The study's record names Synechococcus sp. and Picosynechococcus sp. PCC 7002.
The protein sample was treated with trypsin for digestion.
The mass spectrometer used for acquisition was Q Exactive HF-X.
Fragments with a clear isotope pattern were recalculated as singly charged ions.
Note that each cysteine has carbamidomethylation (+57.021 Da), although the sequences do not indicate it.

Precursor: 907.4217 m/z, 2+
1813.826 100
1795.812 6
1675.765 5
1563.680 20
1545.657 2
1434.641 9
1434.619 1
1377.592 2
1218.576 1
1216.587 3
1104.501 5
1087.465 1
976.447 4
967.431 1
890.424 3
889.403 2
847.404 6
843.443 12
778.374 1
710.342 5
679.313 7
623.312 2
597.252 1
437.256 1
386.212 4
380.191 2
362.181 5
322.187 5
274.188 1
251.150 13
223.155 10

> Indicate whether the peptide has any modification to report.
No modification to report.

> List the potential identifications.
  HLEGCLQEHSGEYVR: firm, 99%

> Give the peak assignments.
* 223.16 = a2
* 251.15 = b2
* 274.19 = y2
* 362.18 = b3-H2O
* 380.19 = b3
* 437.26 = y3
* 597.25 = b5
* 623.31 = y5
* 710.34 = b6
* 847.40 = y7
* 967.43 = b8
* 976.45 = y8
* 1087.47 = b9-NH3
* 1104.50 = b9
* 1377.59 = b12
* 1434.64 = y12
* 1545.66 = y13-H2O
* 1563.68 = y13
* 1813.83 = prec

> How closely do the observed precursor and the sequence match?
By calculation the m/z is 907.4179, which means an error of +4.1 ppm.

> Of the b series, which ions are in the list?
b2, b3, b5, b6, b8, b9 and b12.